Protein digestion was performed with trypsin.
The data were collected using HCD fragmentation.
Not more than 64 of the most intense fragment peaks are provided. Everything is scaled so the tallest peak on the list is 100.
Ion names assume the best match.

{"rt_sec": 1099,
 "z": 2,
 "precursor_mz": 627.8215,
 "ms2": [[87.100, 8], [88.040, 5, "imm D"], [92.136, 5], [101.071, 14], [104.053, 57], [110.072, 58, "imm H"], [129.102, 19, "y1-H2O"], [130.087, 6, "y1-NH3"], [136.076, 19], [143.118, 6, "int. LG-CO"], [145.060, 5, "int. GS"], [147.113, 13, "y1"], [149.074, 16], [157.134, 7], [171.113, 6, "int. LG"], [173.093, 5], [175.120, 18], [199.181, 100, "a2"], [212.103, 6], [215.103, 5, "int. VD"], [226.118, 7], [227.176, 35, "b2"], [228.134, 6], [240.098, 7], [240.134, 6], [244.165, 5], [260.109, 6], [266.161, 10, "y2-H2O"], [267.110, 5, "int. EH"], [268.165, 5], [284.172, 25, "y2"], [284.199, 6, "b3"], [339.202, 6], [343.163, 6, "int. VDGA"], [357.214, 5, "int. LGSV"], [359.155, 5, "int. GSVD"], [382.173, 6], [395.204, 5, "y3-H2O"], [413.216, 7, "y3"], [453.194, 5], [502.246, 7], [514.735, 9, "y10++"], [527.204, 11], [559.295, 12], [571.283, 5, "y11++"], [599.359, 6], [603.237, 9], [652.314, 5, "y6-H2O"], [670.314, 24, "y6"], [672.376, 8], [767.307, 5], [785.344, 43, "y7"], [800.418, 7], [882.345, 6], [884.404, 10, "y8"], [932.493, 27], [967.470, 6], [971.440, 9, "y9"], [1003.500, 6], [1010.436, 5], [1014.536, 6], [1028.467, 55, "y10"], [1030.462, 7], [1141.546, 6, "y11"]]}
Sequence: LLGSVDGAEEHK
Chance of being right: 99%
Elemental formula: C53H87N15O20
Share of listed intensity explained: 59%
Bond coverage: 9 of 11
Order not fixed by the main ion series: G7-E9